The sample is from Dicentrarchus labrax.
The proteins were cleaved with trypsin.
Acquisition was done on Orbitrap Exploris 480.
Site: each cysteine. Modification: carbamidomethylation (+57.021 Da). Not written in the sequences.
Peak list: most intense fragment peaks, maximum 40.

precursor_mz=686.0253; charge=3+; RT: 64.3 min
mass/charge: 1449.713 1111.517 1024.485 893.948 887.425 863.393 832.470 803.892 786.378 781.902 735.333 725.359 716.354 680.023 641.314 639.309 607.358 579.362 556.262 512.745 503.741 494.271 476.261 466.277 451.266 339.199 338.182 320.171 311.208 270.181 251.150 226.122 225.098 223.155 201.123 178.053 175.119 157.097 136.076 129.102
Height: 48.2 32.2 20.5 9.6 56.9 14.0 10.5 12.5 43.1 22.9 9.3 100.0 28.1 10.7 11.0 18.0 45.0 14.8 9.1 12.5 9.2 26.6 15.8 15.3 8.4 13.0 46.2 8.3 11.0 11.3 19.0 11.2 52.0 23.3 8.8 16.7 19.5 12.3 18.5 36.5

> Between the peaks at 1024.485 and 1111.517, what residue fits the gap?
Delta = 87.032; match: serine (S) (residue mass 87.032).

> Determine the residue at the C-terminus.
R = arginine.

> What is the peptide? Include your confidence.
GVISHIPAGISHTFSFTER
Assignment confidence: firm
Alternatives: none

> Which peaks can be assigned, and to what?
- a2, 129.102
- b2, 157.097
- y1, 175.119
- internal IS, 201.123
- internal HI-28, 223.155
- internal SH, 225.098
- internal HI, 251.150
- b3, 270.181
- internal ISH-18, 320.171
- internal ISH, 338.182
- b4-18, 339.199
- internal ISHI, 451.266
- a5, 466.277
- b5-18, 476.261
- b5, 494.271
- y8-18^2+, 503.741
- y8^2+, 512.745
- y9^2+, 556.262
- a6, 579.362
- b6, 607.358
- y5, 639.309
- y11^2+, 641.314
- precursor-18^3+, 680.023
- y13-18^2+, 716.354
- y13^2+, 725.359
- y14^2+, 781.902
- y6, 786.378
- b9, 832.470
- y7, 887.425
- y16^2+, 893.948
- y8, 1024.485
- y9, 1111.517
- y13, 1449.713

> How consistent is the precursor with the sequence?
Expected m/z 686.0252; deviation +0.1 ppm.

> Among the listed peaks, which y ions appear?
y1, y5, y6, y7, y8, y9, y11, y13, y14 and y16.

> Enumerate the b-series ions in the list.
b2, b3, b5, b6 and b9.

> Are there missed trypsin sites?
Missed sites: 0.